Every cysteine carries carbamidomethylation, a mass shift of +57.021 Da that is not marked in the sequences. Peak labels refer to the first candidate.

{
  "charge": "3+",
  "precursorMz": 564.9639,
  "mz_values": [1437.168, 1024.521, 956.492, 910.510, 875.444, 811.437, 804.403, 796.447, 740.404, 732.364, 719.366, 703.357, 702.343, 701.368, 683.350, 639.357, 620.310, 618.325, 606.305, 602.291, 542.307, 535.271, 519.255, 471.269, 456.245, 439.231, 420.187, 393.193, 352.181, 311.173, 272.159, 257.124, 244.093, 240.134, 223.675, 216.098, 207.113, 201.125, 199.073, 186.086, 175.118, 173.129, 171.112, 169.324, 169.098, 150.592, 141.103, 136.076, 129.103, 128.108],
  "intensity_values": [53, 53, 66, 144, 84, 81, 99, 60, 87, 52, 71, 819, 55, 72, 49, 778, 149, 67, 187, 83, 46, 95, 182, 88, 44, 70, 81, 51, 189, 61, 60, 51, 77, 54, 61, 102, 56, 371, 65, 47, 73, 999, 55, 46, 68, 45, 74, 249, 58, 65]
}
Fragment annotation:
| m/z | ion |
|---|---|
| 175.118 | y1 +R |
| 393.193 | y3 +AM[+15.9949] |
| 535.271 | y5 +AA |
| 606.305 | y6 +A |
| 703.357 | y7 +P |
| 352.181 | y7++ |
| 804.403 | y8 +T |
| 875.444 | y9 +A |
| 201.125 | b2 +TV |
| 272.159 | b3 +A |
| 620.310 | b7 |
| 719.366 | b8 +V |
| 471.269 | y5-CH4SO |
| 542.307 | y6-CH4SO |
| 639.357 | y7-CH4SO |
| 740.404 | y8-CH4SO |
| 910.510 | y10-CH4SO |
| 956.492 | y10-H2O |
| 311.173 | b4-H2O |
| 439.231 | b6-H2O |
| 602.291 | b7-H2O |
| 701.368 | b8-H2O |
| 173.129 | a2 |
| 141.103 | internal PA-CO |
| 169.098 | internal PA |
| 171.112 | internal VA |
| 186.086 | internal AGG |
| 240.134 | internal PAA |
| 257.124 | internal AGGA |
| 136.076 | Imm-Y |
Proposed peptide: TVAGGAYVVATPAAAAM[+15.9949]R 99%
Modified residues: oxidation on M17; Error: +2.0 ppm; Cleavages seen: 11 of 17; Protein: 60S ribosomal protein L43 (BJF96_g9967, A0A2J8BPJ5); Species: Verticillium dahliae; Observed mass: 1691.870 Da; Order not shown by the fragments: T1-V2, G4-Y7, A16-M17

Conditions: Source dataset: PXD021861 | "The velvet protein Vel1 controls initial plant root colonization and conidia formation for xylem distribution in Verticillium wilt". This sample is of Verticillium dahliae JR2 origin. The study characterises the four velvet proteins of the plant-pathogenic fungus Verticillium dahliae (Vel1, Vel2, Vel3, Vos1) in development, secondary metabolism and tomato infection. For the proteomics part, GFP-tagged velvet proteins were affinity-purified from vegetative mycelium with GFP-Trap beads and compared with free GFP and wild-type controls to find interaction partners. Experimental condition: strain: JR2; material: mycelium; medium: potato dextrose medium; time: 72 h growth; extract: GFP-Trap affinity pull-down. Digestion was done with trypsin. Tandem mass spectra were obtained on Q Exactive HF. The peak lists were processed by MaxQuant, which moves fragments of known charge to their 1+ m/z.